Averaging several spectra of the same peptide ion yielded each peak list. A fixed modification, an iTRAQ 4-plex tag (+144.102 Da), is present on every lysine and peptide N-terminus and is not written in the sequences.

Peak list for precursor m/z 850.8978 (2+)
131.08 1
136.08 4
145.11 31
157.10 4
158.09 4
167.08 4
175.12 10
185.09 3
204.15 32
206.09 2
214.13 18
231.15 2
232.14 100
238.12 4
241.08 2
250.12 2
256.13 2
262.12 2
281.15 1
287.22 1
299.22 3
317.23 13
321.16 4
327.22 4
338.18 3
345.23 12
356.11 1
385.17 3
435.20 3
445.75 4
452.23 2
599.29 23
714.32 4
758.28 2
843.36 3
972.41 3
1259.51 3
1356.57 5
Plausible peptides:
* SIPSAEEEDFNYR 99%
Modifications: only the fixed ones
Formula: C71[13C]3H109N18[15N]O27
Protein match: Photosystem II stability/assembly factor HCF136, chloroplastic (HCF136, O82660)
Order not shown by the fragments: S4-E6
Peak annotations: 136.08 Imm-Y, 145.11 whole tag, 157.10 internal-PS-CO, 158.09 y(1)-NH3, 167.08 internal-PS-H2O, 175.12 y(1), 185.09 internal-PS, 204.15 a(1), 232.14 b(1), 238.12 internal-PSA-H2O, 256.13 internal-PSA, 262.12 internal-FN, 317.23 a(2), 321.16 y(2)-NH3, 327.22 b(2)-H2O, 338.18 y(2), 345.23 b(2), 385.17 internal-PSAE, 435.20 y(3)-NH3, 452.23 y(3), 599.29 y(4), 714.32 y(5), 843.36 y(6), 972.41 y(7), 1259.51 y(10), 1356.57 y(11)

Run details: Source organism: Arabidopsis thaliana. The fragments were produced by HCD.